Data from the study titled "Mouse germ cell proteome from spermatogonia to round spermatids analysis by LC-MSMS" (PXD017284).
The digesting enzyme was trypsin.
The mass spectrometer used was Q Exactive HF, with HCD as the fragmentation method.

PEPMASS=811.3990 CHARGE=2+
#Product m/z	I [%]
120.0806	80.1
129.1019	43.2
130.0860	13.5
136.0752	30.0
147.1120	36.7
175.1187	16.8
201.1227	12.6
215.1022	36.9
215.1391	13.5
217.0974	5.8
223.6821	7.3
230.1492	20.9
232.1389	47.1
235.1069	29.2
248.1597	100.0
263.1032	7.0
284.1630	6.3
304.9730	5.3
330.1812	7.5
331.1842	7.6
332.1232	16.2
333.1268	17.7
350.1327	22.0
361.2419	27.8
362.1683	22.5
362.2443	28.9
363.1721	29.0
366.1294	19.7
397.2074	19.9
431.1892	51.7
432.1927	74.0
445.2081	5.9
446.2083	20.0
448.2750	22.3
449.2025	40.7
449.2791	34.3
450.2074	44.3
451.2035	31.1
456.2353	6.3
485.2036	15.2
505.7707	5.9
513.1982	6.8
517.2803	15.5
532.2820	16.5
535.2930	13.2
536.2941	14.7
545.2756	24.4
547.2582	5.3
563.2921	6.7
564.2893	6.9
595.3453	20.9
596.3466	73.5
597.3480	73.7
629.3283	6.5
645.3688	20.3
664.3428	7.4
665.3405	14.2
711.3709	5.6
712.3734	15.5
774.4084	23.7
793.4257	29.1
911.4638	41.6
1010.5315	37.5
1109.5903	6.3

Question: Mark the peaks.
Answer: 120.0806 is imm F, 136.0752 is imm Y, 175.1187 is y1+, 232.1389 is y2+, 332.1232 is int(SDF-H2O), 350.1327 is int(SDF), 362.1683 is int(DFV), 366.1294 is b3+, 449.2025 is int(SDFV), 456.2353 is y8++, 485.2036 is a4+, 505.7707 is y9++, 513.1982 is b4+, 532.2820 is y5+, 645.3688 is y6+, 774.4084 is y7+, 911.4638 is y8+, 1010.5315 is y9+, 1109.5903 is y10+

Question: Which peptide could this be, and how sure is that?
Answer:
  YSDFVVHEIGKDGR	very high

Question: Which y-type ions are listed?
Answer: y1, y2, y5, y6, y7, y8, y9 and y10.

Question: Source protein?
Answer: Pseudouridylate synthase 7 homolog (Pus7, Q91VU7), residues 133 to 146.

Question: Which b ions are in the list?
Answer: b3 and b4.

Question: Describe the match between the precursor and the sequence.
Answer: Calculated m/z 811.4021 implies an error of -3.8 ppm.